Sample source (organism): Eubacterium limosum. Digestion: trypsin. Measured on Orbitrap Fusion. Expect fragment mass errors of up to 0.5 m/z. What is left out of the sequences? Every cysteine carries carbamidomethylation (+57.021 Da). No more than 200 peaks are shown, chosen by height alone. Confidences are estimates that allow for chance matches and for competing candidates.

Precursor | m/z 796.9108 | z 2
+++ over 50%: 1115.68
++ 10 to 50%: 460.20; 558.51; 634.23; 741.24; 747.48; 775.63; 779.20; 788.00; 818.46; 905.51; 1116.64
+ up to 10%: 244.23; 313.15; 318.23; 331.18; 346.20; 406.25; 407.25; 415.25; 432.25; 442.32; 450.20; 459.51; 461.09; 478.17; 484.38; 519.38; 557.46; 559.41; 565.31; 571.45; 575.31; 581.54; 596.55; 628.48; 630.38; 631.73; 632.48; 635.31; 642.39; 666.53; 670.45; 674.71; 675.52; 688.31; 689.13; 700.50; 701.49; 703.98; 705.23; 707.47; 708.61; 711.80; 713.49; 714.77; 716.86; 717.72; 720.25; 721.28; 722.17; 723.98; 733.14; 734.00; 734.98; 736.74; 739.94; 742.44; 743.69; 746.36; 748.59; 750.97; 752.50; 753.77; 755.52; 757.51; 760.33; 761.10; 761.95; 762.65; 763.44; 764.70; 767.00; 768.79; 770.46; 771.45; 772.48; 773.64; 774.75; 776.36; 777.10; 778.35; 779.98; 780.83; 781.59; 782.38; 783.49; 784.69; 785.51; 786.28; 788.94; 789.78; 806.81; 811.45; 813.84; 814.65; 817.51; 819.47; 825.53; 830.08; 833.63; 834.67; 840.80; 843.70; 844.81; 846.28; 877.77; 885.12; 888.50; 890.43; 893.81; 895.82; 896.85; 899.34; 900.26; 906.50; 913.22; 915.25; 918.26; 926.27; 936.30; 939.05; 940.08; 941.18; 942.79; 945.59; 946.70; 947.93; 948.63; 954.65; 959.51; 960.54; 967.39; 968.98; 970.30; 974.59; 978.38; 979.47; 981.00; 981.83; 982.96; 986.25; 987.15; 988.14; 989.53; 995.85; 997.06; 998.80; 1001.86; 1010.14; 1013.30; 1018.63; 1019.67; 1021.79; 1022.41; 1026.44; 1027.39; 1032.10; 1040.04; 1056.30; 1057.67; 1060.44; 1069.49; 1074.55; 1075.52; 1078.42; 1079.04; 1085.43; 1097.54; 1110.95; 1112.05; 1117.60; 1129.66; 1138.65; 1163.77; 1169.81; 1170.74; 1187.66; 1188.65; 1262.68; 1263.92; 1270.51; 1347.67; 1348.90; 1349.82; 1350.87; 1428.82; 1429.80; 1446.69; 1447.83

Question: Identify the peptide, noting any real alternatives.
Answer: GWSFPLSAIDLCVK
Confidence: near certain
Alternatives: n/a

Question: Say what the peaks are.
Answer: y3 at 406.25; y4 at 519.38; y5 at 634.23; y6 at 747.48; y7 at 818.46; y8 at 905.51; y9 at 1018.63; y10 at 1115.68; y10^2 at 558.51; y11 at 1262.68; y11^2 at 631.73; y12 at 1349.82; b2 at 244.23; b3 at 331.18; b4 at 478.17; b5 at 575.31; b6 at 688.31; b9 at 959.51; b10 at 1074.55; b11 at 1187.66; b12 at 1347.67; b13 at 1446.69; b3-18 at 313.15; b4-18 at 460.20; b6-18 at 670.45; a4 at 450.20; precursor-18^2 at 788.00; y3 isotope at 407.25; b4-18 isotope at 461.09; y5 isotope at 635.31; y6 isotope at 748.59; y7 isotope at 819.47; y8 isotope at 906.50; b9 isotope at 960.54; b10 isotope at 1075.52; y10 isotope at 1116.64; y12 isotope at 1350.87; b13 isotope at 1447.83

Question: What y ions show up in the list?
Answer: y3, y4, y5, y6, y7, y8, y9, y10, y11 and y12.